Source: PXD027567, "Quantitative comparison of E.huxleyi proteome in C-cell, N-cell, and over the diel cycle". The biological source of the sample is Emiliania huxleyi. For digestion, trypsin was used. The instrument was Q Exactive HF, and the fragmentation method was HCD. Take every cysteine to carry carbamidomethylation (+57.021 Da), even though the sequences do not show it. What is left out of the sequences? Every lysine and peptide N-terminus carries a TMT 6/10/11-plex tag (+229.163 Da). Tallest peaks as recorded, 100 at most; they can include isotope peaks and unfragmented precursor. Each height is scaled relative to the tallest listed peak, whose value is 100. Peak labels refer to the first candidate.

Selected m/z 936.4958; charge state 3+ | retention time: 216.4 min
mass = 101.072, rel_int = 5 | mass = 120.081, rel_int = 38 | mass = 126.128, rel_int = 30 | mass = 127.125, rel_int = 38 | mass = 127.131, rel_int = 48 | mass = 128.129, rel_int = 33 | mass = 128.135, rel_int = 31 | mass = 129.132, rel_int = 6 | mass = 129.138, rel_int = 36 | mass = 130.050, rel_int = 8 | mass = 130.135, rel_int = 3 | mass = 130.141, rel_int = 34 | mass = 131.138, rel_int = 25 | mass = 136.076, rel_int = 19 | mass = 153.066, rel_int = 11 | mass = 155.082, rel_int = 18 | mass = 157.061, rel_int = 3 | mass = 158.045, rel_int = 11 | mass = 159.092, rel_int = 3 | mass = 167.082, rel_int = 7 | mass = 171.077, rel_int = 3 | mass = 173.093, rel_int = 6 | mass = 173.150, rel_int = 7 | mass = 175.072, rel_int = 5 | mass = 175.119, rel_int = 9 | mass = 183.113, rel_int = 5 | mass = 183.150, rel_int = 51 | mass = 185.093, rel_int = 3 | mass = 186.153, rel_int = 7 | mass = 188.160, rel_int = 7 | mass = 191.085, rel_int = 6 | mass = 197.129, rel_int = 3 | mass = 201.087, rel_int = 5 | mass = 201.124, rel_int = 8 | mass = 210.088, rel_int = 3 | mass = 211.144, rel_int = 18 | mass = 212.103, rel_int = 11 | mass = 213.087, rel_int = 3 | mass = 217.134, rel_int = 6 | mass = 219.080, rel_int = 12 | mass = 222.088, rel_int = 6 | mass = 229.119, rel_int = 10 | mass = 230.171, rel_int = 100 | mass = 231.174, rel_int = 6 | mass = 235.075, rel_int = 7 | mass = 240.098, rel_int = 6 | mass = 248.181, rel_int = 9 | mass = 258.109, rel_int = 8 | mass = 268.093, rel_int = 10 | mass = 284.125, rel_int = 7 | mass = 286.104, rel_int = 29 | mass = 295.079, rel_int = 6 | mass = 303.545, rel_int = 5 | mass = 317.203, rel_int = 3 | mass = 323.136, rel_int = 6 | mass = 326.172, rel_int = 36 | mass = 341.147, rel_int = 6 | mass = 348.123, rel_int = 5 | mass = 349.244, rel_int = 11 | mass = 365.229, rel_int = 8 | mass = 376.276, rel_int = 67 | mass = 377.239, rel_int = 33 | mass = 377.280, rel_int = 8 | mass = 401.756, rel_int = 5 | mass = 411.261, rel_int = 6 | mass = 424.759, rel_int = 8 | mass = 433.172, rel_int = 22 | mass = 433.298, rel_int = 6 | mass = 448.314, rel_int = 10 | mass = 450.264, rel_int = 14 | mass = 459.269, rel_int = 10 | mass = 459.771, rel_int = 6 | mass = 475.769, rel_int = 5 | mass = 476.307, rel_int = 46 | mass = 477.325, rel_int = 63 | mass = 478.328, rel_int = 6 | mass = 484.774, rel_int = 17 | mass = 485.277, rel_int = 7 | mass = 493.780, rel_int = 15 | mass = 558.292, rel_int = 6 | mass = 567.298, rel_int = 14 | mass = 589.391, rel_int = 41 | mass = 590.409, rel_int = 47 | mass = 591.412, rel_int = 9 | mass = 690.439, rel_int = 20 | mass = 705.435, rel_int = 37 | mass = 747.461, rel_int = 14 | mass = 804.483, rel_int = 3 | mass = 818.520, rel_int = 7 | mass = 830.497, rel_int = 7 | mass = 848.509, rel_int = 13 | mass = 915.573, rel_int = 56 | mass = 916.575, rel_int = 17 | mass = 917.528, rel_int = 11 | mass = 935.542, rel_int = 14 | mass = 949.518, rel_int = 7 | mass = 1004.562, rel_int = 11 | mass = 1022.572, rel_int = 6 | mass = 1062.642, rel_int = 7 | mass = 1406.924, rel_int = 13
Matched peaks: 376.276: y1, 477.325: y2, 590.409: y3, 705.435: y4, 818.520: y5, 915.573: y6, 1062.642: y7, 377.239: b1, 476.307: b2, 589.391: b3, 690.439: b4, 747.461: b5, 848.509: b6, 1022.572: b8, 830.497: b6-18, 917.528: b7-18, 1004.562: b8-18, 349.244: a1, 448.314: a2, 155.082: internal-AT-18, 157.061: internal-SS-18, 173.093: internal-AT, 175.072: internal-SS, 183.150: internal-PI-28, 191.085: internal-M[Oxidation]A-28, 201.087: internal-AE, 201.124: internal-ID-28, 211.144: internal-PI, 219.080: internal-M[Oxidation]A, 229.119: internal-ID, 235.075: internal-SM[Oxidation], 240.098: internal-AEG-18, 258.109: internal-AEG, 295.079: internal-M[Oxidation]M[Oxidation], 326.172: internal-PID, 348.123: internal-M[Oxidation]AE, 120.081: Imm-F, 230.171: cleaved tag, 126.128: reporter ion, 127.125: reporter ion, 127.131: reporter ion, 128.129: reporter ion, 128.135: reporter ion, 129.132: reporter ion, 129.138: reporter ion, 130.135: reporter ion, 130.141: reporter ion, 131.138: reporter ion, 231.174: cleaved tag 13C, 377.280: y1 13C, 478.328: y2 13C, 591.412: y3 13C, 916.575: y6 13C
Shortlist:
- FVLTGTSSM[Oxidation]M[Oxidation]AEGATFPIDITK | firm
Mods: oxidation on M9 and oxidation on M10
Formula: C119[13C]8H205N25[15N]2O39S2
Calculated mass: 2806.4539 Da
Precursor mass error: +4.2 ppm
Protein match: Mitochondrial carrier protein (EMIHUDRAFT_437063, R1BUP9)
Protein's organism: Emiliania huxleyi
Observed mass: 2806.466 Da